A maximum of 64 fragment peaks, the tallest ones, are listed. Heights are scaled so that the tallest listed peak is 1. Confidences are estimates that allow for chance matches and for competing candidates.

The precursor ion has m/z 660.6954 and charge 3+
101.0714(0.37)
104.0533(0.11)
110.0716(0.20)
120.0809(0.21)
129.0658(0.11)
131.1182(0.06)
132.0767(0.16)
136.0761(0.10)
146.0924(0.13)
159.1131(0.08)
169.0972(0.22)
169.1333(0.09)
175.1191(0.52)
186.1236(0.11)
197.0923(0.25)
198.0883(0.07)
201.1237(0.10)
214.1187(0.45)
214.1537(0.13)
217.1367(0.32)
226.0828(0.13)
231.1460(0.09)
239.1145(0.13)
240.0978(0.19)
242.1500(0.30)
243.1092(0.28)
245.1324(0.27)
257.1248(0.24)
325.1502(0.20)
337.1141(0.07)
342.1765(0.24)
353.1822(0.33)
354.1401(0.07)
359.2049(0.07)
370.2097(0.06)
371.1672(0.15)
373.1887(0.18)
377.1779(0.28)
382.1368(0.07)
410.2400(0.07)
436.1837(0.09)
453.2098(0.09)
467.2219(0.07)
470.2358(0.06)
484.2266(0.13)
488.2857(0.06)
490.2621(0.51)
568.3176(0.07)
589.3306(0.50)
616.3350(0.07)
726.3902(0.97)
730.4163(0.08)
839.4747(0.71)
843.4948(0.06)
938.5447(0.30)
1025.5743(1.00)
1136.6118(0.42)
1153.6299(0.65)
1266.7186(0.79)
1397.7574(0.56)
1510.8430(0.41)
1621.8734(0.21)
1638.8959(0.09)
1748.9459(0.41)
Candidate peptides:
#1 VNQQLMLQSVLHVLSDR - 99%
Chemical formula: C85H146N26O26S
Theoretical neutral mass: 1979.0622 Da
Intensity explained: 81%
Bonds covered: 14 of 16
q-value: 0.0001
Protein's organism: Bacillus subtilis
Order not fixed by the main ion series: V1-N2, S15-D16
Matched peaks:
mz,ion
101.0714,immonium Q
104.0533,immonium M
110.0716,immonium H
175.1191,y1
186.1236,a2
197.0923,b2-17
201.1237,LS internal
214.1187,b2
214.1537,QL-28 internal
217.1367,LM-28 internal
242.1500,QL internal
243.1092,NQ internal
245.1324,LM internal
257.1248,QQ internal
325.1502,b3-17
342.1765,b3
370.2097,QQL internal
371.1672,NQQ internal
373.1887,QLM internal
377.1779,y3
453.2098,b4-17
470.2358,b4
490.2621,y4
568.3176,y10-18^2
589.3306,y5
726.3902,y6
839.4747,y7
938.5447,y8
1025.5743,y9
1136.6118,y10-17
1153.6299,y10
1266.7186,y11
1397.7574,y12
1510.8430,y13
1621.8734,y14-17
1638.8959,y14
1748.9459,y15-18

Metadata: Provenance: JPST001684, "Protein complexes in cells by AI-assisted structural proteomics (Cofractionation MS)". Sample organism: Bacillus subtilis subsp. subtilis str. 168. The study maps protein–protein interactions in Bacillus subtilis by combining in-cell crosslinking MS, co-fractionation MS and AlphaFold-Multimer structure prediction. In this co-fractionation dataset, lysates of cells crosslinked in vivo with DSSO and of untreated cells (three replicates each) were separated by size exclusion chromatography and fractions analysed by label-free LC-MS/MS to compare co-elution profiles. Experimental condition: strain: 168. Proteolysis was carried out with trypsin. The instrument used was Q Exactive.